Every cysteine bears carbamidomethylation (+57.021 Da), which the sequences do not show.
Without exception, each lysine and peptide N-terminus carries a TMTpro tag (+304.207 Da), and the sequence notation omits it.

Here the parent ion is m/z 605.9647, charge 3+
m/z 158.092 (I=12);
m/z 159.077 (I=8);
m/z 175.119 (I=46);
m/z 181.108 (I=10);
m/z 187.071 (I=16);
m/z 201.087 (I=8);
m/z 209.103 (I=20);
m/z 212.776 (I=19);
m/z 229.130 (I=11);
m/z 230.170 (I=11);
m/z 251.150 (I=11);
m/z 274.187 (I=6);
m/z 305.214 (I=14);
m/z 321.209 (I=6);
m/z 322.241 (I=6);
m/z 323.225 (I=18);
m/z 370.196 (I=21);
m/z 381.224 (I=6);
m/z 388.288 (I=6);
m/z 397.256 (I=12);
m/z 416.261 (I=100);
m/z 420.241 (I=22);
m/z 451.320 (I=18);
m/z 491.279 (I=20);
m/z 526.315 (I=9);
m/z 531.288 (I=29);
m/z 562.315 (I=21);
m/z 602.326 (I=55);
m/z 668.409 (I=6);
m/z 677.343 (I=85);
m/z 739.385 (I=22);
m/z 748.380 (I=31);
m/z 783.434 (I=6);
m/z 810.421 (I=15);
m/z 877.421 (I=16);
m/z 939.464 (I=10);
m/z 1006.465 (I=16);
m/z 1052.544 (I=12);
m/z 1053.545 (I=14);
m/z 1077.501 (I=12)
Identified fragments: 175.119: y1+ | 416.261: y4+ | 531.288: y5+ | 602.326: y6+ | 739.385: y7+ | 370.196: y7++ | 810.421: y8+ | 939.464: y9+ | 420.241: b1+ | 491.279: b2+ | 562.315: b3+ | 677.343: b4+ | 748.380: b5+ | 877.421: b6+ | 1006.465: b7+ | 1077.501: b8+ | 158.092: y1-NH3+ | 229.130: y2-NH3+ | 159.077: int AD-CO | 181.108: int AH-CO | 187.071: int AD | 201.087: int AE | 209.103: int AH | 305.214: intact tag
Putative peptide: DAADAEEAHADGLAR
Estimated confidence: 0.99
Close rivals: -
Modified residues: only the fixed ones
Molecular formula: C68[13C]7H119N21[15N]2O29
Theoretical neutral mass: 1814.8720 Da
Error: +0.2 ppm
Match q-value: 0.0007
Protein: RING-type E3 ubiquitin transferase (Pja1, A0A8I6AEG5)
Location: 283-297
Neutral mass: 1814.872 Da
Order not fixed by the main ion series: G12-A14

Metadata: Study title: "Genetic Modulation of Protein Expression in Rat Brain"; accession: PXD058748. The sample analysed here came from Rattus norvegicus. Sample details: material: whole brain. Proteins were cut into peptides with trypsin. Peptides were fragmented with HCD and the spectra were recorded on Orbitrap Fusion.